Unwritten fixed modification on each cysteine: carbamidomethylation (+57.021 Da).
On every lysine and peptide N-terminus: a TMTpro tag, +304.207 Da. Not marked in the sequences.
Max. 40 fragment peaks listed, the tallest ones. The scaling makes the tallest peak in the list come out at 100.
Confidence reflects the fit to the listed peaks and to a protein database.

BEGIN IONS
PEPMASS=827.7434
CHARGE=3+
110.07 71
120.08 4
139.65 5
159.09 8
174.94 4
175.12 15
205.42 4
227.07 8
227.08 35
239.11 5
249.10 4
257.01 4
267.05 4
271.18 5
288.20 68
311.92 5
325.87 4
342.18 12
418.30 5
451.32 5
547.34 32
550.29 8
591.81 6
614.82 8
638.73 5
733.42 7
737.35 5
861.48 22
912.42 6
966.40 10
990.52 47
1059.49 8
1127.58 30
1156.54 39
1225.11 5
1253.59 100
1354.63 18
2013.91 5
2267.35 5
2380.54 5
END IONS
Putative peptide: LEWQEHTPPFYCSVDLR
Confidence: near certain, 99%
PTMs: only the fixed ones; Monoisotopic mass: 2480.2119 Da; Error: -1.4 ppm; Explained intensity: 80%; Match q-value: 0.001; Measured neutral mass: 2480.208 Da
Ions assigned:
* 175.12 = y1
* 288.20 = y2
* 912.42 = y7
* 1059.49 = y8
* 1156.54 = y9
* 1253.59 = y10
* 1354.63 = y11
* 418.30 = b1
* 547.34 = b2
* 733.42 = b3
* 861.48 = b4
* 990.52 = b5
* 1127.58 = b6
* 614.82 = b7²⁺
* 271.18 = y2-NH3
* 737.35 = y12-H2O²⁺
* 239.11 = HT internal
* 342.18 = PPF internal
* 110.07 = immonium H
* 120.08 = immonium F
* 159.09 = immonium W

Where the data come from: The peptides result from digestion with trypsin. Data were collected on Orbitrap Exploris 480. The peak lists were processed by MaxQuant, which moves fragments of known charge to their 1+ m/z.